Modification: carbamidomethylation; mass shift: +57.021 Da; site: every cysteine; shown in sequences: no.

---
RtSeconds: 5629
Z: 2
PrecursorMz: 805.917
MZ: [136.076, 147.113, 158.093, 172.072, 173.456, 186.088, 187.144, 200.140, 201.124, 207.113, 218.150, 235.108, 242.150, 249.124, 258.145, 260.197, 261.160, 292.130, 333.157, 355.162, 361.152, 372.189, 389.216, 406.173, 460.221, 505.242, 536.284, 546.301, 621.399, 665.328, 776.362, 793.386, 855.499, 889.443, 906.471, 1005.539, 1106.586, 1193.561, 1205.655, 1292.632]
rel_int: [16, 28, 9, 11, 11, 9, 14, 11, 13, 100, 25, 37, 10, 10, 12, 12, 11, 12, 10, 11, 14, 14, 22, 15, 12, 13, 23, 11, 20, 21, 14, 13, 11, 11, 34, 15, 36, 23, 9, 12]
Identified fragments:
y1	147.11
int(GN)	172.07
int(VT)	201.12
a2	207.11
b2	235.11
int(LQ)	242.15
y2-17	258.15
b3	292.13
y3-17	372.19
y3	389.22
b4	406.17
b5	505.24
y4	536.28
y5	665.33
y6-17	776.36
y6	793.39
y7-17	889.44
y7	906.47
y8	1005.54
y9	1106.59
y10	1205.66
Peptide: SFGNVTVLQEFNQK [confident, 99%]
Modifications: none; Elemental formula: C72H111N19O23; Share of listed intensity explained: 65%; From protein: ABC transporter, ATP-binding protein (HMPREF0397_0119, D5RA84); Location: 12-25; Organism: Fusobacterium nucleatum

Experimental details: Sample: Fusobacterium nucleatum subsp. nucleatum ATCC 23726. Sample conditions: strain: ATCC 23726; material: cells; genome: NZ_CP028109.1. Proteolysis: trypsin. Instrument and fragmentation method: Orbitrap Fusion, HCD.